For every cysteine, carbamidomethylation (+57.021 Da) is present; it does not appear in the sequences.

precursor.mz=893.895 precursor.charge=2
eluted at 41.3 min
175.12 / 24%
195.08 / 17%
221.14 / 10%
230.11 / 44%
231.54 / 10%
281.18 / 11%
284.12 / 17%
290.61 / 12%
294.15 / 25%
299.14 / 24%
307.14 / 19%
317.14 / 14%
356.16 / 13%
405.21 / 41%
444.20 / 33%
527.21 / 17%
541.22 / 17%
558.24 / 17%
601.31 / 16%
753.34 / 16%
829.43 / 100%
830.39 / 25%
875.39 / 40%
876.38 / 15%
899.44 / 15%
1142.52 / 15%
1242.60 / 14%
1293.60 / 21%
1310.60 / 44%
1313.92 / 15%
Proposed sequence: TQSCPADQDIINHCK - high, 99%
Calculated mass: 1785.7774 Da; Share of listed intensity explained: 40%; Measured neutral mass: 1785.775 Da; Residues whose order the peaks leave open: T1-Q2, P5-A6, D7-Q8, D9-I11, C14-K15
What each peak is:
b2	230.11
PAD internal	284.12
b3-H2O	299.14
y2	307.14
b3	317.14
y3	444.20
PADQD internal	527.21
y4-NH3	541.22
y4	558.24
y7	899.44
y9	1142.52
y11	1310.60

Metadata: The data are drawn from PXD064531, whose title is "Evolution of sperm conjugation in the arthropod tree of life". The sample: organism: Cuerna striata; material: spermatostyles (pooled from several males); extract: SDS-PAGE gel slice, in-gel tryptic digest; fraction: gel slice 4. Proteolytic enzyme: trypsin. The mass spectrometer was Orbitrap Fusion Lumos.